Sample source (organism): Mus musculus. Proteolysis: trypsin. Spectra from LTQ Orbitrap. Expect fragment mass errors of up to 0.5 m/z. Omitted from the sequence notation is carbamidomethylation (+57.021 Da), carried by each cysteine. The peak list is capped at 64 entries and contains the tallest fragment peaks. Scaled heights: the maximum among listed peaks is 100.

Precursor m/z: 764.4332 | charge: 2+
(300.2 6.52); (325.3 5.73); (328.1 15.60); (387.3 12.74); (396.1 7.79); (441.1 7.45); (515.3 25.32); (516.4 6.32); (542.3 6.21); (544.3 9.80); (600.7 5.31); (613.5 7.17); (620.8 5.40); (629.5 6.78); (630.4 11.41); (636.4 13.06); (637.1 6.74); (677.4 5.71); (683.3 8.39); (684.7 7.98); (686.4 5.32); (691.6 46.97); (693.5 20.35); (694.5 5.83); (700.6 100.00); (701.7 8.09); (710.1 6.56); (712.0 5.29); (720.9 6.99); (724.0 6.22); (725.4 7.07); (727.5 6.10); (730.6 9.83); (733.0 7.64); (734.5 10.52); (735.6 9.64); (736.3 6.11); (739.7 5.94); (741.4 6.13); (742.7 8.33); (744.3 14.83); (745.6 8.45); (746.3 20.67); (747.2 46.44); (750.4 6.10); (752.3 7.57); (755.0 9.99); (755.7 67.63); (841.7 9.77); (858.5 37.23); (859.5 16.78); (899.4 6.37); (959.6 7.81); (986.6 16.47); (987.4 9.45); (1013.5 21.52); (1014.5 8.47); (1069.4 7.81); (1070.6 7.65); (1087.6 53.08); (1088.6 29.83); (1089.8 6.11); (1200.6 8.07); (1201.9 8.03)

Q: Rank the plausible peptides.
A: AANAITKNNDLVRK (0.99)

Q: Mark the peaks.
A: 300.2: a(4); 328.1: b(4); 515.3: y(4); 516.4: y(4) 13C; 542.3: b(6); 544.3: y(9)++; 630.4: y(5); 636.4: y(11)++; 691.6: b(13)++; 693.5: y(12)++; 744.3: y(6); 755.7: precursor-H2O++; 858.5: y(7); 859.5: y(7) 13C; 986.6: y(8); 987.4: y(8) 13C; 1013.5: b(10); 1014.5: b(10) 13C; 1087.6: y(9); 1088.6: y(9) 13C; 1200.6: y(10)